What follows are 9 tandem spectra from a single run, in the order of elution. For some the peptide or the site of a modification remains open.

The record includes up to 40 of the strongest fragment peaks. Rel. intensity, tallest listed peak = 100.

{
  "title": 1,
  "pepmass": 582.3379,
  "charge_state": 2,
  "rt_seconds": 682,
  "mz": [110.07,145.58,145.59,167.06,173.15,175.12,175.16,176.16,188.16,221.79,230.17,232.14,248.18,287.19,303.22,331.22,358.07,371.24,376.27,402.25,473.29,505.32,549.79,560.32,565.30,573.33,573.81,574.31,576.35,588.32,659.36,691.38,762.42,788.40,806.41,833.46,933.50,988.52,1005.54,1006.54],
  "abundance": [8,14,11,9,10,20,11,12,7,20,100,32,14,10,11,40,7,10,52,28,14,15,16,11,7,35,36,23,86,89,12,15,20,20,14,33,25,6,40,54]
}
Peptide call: [TMT6plex]-TAADAEK[TMT6plex]
How sure: 99%
Molecular formula: C44[13C]8H88N10[15N]2O17
Theoretical neutral mass: 1162.6599 Da
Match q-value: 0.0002
Protein: Triosephosphate isomerase (tpiA, A0ABX6NBZ8)
Position in protein: 14-20
Labelled peaks: 230.17 (whole tag) | 303.22 (a1) | 331.22 (b1) | 376.27 (y1) | 402.25 (b2) | 473.29 (b3) | 505.32 (y2) | 560.32 (a4) | 573.33 (precursor-H2O²⁺) | 576.35 (y3) | 588.32 (b4) | 659.36 (b5) | 691.38 (y4) | 762.42 (y5) | 788.40 (b6) | 833.46 (y6)

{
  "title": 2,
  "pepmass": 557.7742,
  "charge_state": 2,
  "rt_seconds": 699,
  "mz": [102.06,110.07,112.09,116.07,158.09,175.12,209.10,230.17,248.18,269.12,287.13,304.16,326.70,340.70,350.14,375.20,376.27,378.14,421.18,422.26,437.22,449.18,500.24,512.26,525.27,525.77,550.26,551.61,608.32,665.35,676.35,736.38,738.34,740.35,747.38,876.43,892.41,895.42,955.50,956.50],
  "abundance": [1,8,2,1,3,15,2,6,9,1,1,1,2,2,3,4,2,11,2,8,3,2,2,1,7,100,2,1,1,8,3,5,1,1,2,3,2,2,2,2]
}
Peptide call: [TMT6plex]-M[Oxidation]YAEAER
How sure: 90%
Molecular formula: C44[13C]4H76N11[15N]O16S
Theoretical neutral mass: 1113.5327 Da
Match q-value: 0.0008
Protein: (Fe-S)-binding protein (DQK91_17340, A0A6P1ZEM3)
Position in protein: 309-315
Labelled peaks: 102.06 (immonium E) | 112.09 (immonium R-NH3) | 158.09 (y1-NH3) | 175.12 (y1) | 230.17 (whole tag) | 287.13 (y2-NH3) | 304.16 (y2) | 375.20 (y3) | 525.77 (precursor-CH4SO²⁺) | 676.35 (b4-CH4SO) | 738.34 (y6) | 740.35 (b4) | 747.38 (b5-CH4SO) | 876.43 (b6-CH4SO)

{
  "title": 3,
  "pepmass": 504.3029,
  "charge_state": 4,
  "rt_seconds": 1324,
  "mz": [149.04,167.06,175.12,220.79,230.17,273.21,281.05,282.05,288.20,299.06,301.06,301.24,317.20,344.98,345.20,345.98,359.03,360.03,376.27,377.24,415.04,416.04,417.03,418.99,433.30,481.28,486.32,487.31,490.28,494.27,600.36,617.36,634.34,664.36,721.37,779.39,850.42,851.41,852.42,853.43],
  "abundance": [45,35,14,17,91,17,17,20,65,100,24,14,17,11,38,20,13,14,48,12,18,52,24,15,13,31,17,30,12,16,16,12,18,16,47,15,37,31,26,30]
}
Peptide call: [TMT6plex]-QAANDLK[TMT6plex]PAAEAK[TMT6plex]
How sure: 60%
Labelled peaks: 230.17 (whole tag) | 376.27 (y1) | 600.36 (b7²⁺)

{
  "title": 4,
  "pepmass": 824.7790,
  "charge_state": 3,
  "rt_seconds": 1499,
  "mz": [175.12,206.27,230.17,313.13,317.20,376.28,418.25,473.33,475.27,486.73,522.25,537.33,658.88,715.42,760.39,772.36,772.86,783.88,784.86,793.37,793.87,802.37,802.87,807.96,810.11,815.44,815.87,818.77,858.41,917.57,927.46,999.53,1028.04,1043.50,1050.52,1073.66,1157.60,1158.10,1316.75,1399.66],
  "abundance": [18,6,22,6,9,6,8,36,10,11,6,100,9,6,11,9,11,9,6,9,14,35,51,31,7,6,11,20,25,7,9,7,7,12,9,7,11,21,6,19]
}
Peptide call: [TMT6plex]-STGPGGGDGGALGADGVNVATK[TMT6plex]R
How sure: 90%
Molecular formula: C97[13C]8H176N30[15N]2O36
Theoretical neutral mass: 2471.3134 Da
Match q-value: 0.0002
Protein: Outer membrane homotrimeric porin (DQK91_00960, A0A6P1ZL49)
Position in protein: 91-113
Labelled peaks: 175.12 (y1) | 230.17 (whole tag) | 317.20 (b1) | 418.25 (b2) | 475.27 (b3) | 537.33 (y8²⁺) | 658.88 (y11²⁺) | 715.42 (y12²⁺) | 807.96 (y15²⁺) | 818.77 (precursor-H2O³⁺) | 858.41 (b8) | 917.57 (y6) | 999.53 (y20²⁺) | 1028.04 (y21²⁺) | 1043.50 (b11) | 1073.66 (y8) | 1316.75 (y11) | 1399.66 (b15)

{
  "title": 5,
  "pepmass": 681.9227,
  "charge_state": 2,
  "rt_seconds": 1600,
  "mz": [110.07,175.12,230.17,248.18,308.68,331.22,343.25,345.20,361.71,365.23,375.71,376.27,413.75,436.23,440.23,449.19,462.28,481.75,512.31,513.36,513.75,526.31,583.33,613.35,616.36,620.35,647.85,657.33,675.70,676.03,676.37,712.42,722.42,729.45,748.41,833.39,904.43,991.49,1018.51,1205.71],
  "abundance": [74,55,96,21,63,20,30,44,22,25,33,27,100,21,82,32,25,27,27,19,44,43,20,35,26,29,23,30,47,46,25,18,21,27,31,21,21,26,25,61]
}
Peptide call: [TMT6plex]-LGLQSGTTK[TMT6plex]
How sure: 90%
Molecular formula: C54[13C]8H109N13[15N]2O18
Theoretical neutral mass: 1361.8284 Da
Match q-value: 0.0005
Labelled peaks: 230.17 (whole tag) | 343.25 (b1) | 361.71 (y5²⁺) | 376.27 (y1) | 513.36 (b3) | 722.42 (y5)

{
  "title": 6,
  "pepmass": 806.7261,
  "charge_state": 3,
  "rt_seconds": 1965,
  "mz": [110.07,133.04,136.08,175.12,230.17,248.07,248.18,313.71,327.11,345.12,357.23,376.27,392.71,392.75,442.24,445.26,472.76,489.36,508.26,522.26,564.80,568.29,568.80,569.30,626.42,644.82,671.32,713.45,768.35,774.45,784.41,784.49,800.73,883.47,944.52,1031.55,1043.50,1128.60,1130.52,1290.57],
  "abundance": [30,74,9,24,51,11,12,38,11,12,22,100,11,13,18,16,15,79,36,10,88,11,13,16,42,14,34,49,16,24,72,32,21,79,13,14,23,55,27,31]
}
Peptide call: [TMT6plex]-YDYIVC[Carbamidomethyl]SC[Carbamidomethyl]PSC[Carbamidomethyl]ASHLK[TMT6plex]
How sure: 99%
Molecular formula: C99[13C]8H166N24[15N]2O31S3
Theoretical neutral mass: 2417.1584 Da
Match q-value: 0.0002
Labelled peaks: 110.07 (immonium H) | 133.04 (immonium C(cam)) | 136.08 (immonium Y) | 230.17 (whole tag) | 248.07 (int(C[Carbamidomethyl]S)) | 313.71 (y3²⁺) | 327.11 (int(SC[Carbamidomethyl]P-H2O)) | 345.12 (int(SC[Carbamidomethyl]P)) | 357.23 (y4²⁺) | 376.27 (y1) | 392.75 (y5²⁺) | 472.76 (y6²⁺) | 489.36 (y2) | 508.26 (b2) | 564.80 (y8²⁺) | 626.42 (y3) | 644.82 (y9²⁺) | 671.32 (b3) | 713.45 (y4) | 768.35 (y11²⁺) | 784.41 (b4) | 784.49 (y5) | 800.73 (precursor-H2O³⁺) | 883.47 (b5) | 944.52 (y6) | 1031.55 (y7) | 1043.50 (b6) | 1128.60 (y8) | 1290.57 (b8)

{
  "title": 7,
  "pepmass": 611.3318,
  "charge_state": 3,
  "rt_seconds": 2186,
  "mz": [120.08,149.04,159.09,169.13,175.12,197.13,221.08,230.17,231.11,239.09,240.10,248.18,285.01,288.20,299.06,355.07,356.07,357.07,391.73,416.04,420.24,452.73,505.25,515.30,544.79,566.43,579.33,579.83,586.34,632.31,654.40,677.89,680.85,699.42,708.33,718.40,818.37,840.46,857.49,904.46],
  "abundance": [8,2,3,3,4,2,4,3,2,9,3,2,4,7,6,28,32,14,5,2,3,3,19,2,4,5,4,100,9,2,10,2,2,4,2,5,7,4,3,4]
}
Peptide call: [TMT6plex]-GVEALTGAPVM[Oxidation]ASDLR
How sure: 90%
Molecular formula: C75[13C]4H135N20[15N]O26S
Theoretical neutral mass: 1830.9712 Da
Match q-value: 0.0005
Protein: UDP-N-acetylglucosamine 1-carboxyvinyltransferase (murA, A0ABX6NIE7)
Position in protein: 358-373
Labelled peaks: 175.12 (y1) | 230.17 (whole tag) | 288.20 (y2) | 452.73 (y8²⁺) | 515.30 (b3) | 586.34 (b4) | 699.42 (b5) | 708.33 (y6) | 840.46 (y8-CH4SO) | 857.49 (b7) | 904.46 (y8)

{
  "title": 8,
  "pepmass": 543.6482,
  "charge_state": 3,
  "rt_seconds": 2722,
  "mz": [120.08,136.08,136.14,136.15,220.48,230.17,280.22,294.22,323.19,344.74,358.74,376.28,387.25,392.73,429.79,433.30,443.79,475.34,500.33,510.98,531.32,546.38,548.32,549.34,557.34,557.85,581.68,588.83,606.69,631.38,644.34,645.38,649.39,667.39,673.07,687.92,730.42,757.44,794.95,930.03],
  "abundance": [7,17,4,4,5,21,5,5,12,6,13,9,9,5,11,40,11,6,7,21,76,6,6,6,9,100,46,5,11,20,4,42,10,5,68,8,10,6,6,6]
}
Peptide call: [TMT6plex]-ADEVLYYAVK[TMT6plex]
How sure: 90%
Molecular formula: C71[13C]8H123N13[15N]2O21
Theoretical neutral mass: 1627.9227 Da
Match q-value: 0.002
Protein: Cell division protein FtsZ (ftsZ, A0A6P1ZMH0)
Position in protein: 186-195
Labelled peaks: 136.08 (immonium Y) | 230.17 (whole tag) | 376.28 (y1) | 475.34 (y2) | 546.38 (y3) | 644.34 (b4)

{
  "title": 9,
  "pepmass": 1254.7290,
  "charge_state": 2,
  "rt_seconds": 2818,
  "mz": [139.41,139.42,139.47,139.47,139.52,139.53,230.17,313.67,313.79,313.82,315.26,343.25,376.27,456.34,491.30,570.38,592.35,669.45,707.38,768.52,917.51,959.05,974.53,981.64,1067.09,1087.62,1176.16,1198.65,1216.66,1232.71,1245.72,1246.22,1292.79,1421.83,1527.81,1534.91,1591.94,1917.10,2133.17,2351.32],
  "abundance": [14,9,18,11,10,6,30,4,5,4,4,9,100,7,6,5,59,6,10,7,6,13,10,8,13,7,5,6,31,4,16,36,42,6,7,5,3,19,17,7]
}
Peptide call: [TMT6plex]-IINVVGRPVDELGPIDTDK[TMT6plex]
How sure: 99%
Molecular formula: C106[13C]8H192N26[15N]2O34
Theoretical neutral mass: 2507.4365 Da
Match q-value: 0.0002
Protein: ATP synthase subunit beta (atpD, A0A6P1ZNR4)
Position in protein: 94-112
Labelled peaks: 230.17 (whole tag) | 315.26 (a1) | 343.25 (b1) | 376.27 (y1) | 456.34 (b2) | 491.30 (y2) | 570.38 (b3) | 592.35 (y3) | 669.45 (b4) | 707.38 (y4) | 768.52 (b5) | 917.51 (y6) | 959.05 (b16²⁺) | 974.53 (y7) | 981.64 (b7) | 1067.09 (b18²⁺) | 1087.62 (y8) | 1198.65 (y9-H2O) | 1216.66 (y9) | 1245.72 (precursor-H2O²⁺) | 1246.22 (precursor-NH3²⁺) | 1292.79 (b10) | 1421.83 (b11) | 1527.81 (y12) | 1534.91 (b12) | 1591.94 (b13) | 1917.10 (b16) | 2133.17 (b18)

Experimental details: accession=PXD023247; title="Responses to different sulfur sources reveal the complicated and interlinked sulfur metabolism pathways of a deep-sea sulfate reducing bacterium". The biological source of the sample is Oceanidesulfovibrio marinus. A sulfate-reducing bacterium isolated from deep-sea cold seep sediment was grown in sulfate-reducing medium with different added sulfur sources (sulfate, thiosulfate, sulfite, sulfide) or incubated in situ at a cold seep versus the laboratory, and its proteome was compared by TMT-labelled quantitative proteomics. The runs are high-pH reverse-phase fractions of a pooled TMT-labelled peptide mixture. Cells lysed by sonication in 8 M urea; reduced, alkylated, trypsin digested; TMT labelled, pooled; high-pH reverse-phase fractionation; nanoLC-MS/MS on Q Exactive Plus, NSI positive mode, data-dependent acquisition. Recorded for this sample: run type: fraction series; strain: CS1; material: cells. For digestion, trypsin was used. How were the spectra acquired? On Q Exactive Plus, using HCD.